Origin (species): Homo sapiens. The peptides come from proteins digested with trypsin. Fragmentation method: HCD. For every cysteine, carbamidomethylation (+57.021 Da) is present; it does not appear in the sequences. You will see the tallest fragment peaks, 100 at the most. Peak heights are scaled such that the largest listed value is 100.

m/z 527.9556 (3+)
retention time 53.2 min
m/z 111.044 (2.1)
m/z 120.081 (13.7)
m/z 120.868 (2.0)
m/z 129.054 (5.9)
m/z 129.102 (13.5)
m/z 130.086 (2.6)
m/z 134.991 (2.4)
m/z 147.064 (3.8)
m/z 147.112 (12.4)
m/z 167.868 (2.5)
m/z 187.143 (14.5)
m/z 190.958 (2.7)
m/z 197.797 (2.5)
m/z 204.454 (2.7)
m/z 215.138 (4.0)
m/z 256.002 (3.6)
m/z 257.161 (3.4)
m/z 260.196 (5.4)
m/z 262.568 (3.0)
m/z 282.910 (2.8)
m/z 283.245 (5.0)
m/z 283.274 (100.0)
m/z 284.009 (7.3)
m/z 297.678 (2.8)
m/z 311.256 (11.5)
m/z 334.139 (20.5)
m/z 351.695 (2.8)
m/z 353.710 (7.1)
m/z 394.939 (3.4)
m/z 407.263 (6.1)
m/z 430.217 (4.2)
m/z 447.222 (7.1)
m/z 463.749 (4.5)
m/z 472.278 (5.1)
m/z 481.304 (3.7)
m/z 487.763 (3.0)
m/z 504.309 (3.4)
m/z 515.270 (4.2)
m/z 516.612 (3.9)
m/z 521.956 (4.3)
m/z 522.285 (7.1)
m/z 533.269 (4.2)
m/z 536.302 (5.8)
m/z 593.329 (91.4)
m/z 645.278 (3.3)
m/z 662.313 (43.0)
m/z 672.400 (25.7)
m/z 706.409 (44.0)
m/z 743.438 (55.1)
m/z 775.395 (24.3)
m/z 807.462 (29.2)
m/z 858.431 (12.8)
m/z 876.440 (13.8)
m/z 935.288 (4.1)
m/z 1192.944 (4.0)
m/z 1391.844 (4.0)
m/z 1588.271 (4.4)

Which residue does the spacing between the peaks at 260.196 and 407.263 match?
The gap is 147.067, which matches phenylalanine (F), residue mass 147.068.

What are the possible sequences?
KQFEELTLGEFLK
Reliability: confident

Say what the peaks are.
120.081 (b2-18^2), 129.102 (y1-18), 130.086 (y1-17), 147.112 (y1), 187.143 (int. LT-28), 215.138 (int. LT), 257.161 (b2), 260.196 (y2), 334.139 (int. GEF), 353.710 (y6^2), 407.263 (y3), 430.217 (b7-17^2), 447.222 (int. LGEF), 521.956 (prec-18^3), 522.285 (prec-17^3), 533.269 (b4), 536.302 (y4), 593.329 (y5), 645.278 (b5-17), 662.313 (b5), 706.409 (y6), 775.395 (b6), 807.462 (y7), 858.431 (b7-18), 876.440 (b7)

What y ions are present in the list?
y1, y2, y3, y4, y5, y6 and y7.

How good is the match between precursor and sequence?
The theoretical value, m/z 527.9556, yields a relative error of 0.0 ppm.

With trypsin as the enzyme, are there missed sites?
1 left uncut: after K1.